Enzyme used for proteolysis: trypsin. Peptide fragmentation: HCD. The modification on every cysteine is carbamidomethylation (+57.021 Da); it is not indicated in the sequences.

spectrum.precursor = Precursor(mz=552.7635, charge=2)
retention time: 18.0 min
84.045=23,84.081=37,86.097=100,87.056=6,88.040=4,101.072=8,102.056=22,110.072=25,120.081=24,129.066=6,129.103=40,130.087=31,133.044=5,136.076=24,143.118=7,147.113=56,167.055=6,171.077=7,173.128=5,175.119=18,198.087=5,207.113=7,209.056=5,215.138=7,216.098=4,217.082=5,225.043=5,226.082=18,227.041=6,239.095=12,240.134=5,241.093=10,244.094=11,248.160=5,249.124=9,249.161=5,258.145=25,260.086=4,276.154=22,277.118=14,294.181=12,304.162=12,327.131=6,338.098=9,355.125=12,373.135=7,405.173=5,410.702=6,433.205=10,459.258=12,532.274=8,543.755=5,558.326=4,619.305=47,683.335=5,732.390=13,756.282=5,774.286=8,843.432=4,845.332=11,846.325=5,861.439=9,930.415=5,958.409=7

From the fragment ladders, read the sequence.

Converting the precursor at m/z 552.7635 (2+) to neutral mass gives 1103.512 Da.

The y series is read from the C-terminus and starts from water plus a proton (19.018):
y1 175.119: +156.101 = R
y2 304.162: +129.043 = E
y3 433.205: +129.043 = E
y4 532.274: +99.069 = V
y5 619.305: +87.031 = S
y6 732.390: +113.085 = L/I
y7 861.439: +129.049 = E
Last y ion to whole peptide (MH+): 243.08 = tentatively D + Q, or E + N, order unknown

b-ion series, N-terminus onward, starting at 1.007 (a proton):
b2 244.094: +243.087 = tentatively D + Q, or E + N, or G + W, order unknown
b3 373.135: +129.041 = E
b? 930.415: +557.280 = unidentified residues
Interval from the last b ion to the full peptide (MH+ less H2O): 156.09 = R

Result: <243.087>ELSVEER, incomplete where a mass is shown. L = Leu or Ile.

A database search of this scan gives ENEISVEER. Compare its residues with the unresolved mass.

243.087 = EN (calculated 243.086)
Whole peptide: calculated 1103.509 Da, measured 1103.512.

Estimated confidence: almost certain
Fragment matches: y1 (175.12), y2 (304.16), y3 (433.21), y4 (532.27), y5 (619.31), y6 (732.39), y7 (861.44), b2 (244.09), b3 (373.14), b8 (930.42), b2-H2O (226.08), b3-H2O (355.13), a1 (102.06), a2 (216.10), precursor-H2O(2+) (543.76), immonium E-H2O (84.05), immonium L/I (86.10), immonium N (87.06)